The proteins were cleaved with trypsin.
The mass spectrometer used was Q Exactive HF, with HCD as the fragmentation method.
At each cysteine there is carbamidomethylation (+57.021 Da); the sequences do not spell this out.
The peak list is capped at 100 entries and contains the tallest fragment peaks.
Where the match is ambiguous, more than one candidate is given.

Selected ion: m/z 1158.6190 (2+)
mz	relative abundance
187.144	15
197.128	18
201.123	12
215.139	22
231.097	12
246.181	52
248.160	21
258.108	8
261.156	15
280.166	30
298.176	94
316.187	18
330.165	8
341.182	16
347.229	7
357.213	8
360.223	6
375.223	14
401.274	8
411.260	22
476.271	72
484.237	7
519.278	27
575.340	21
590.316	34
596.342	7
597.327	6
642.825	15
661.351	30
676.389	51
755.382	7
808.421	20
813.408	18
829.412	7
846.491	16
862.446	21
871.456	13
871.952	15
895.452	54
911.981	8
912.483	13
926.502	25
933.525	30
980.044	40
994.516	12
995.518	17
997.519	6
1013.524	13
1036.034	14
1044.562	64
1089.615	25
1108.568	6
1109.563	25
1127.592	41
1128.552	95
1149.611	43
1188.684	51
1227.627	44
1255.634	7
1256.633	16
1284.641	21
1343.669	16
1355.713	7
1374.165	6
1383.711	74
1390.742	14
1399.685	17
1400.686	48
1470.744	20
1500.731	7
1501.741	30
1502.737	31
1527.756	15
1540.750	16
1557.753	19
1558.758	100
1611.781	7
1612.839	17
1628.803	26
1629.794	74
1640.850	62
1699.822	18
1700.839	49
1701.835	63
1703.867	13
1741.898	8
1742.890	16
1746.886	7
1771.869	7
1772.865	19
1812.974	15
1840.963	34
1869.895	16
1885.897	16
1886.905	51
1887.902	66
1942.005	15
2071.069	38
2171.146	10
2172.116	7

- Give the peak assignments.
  {"y2 +VK": 246.181, "y3 +E": 375.223, "y4 +T": 476.271, "y5 +V": 575.340, "y6 +T": 676.389, "y8 +GI": 846.491, "y9 +S": 933.525, "y11 +GV": 1089.615, "y12 +V": 1188.684, "y14 +SD": 1390.742, "y19^2": 980.044, "y20^2 +E": 1044.562, "b7": 813.408, "b8 +L": 926.502, "b9 +S": 1013.524, "b10 +D": 1128.552, "b11 +V": 1227.627, "b12 +G": 1284.641, "b12^2": 642.825, "b13 +V": 1383.711, "b14 +S": 1470.744, "b15 +G": 1527.756, "b16 +I": 1640.850, "b17 +T": 1741.898, "b17^2": 871.456, "b18 +V": 1840.963, "b19 +T": 1942.005, "b20 +E": 2071.069, "b20^2": 1036.034, "y3-H2O": 357.213, "b9-H2O": 995.518, "b15-H2O^2": 755.382, "b17-H2O^2": 862.446, "b18-H2O^2": 911.981, "a2": 201.123, "a3": 330.165, "a13": 1355.713, "a18": 1812.974, "prec-H2O^2": 1149.611, "internal-TE": 231.097, "b17^2+i": 871.952, "b18-H2O^2+i": 912.483, "b17+i": 1742.890}

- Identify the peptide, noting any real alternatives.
  LDEVREALSDVGVSGITVTEVK (prob. 99%)
Likely interfering peptide: ITTINAAAGTGSFNVSFAAGDVTK, charge 2, m/z 1157.09; its peaks: b2 215.139, y2 248.160, b3 316.187, y3 347.229, y5 519.278, y6 590.316, y7 661.351, y8 808.421, y9 895.452, y10 994.516, y11 1108.568, y12 1255.634, y14 1399.685, y15 1500.731, y16 1557.753, y18 1699.822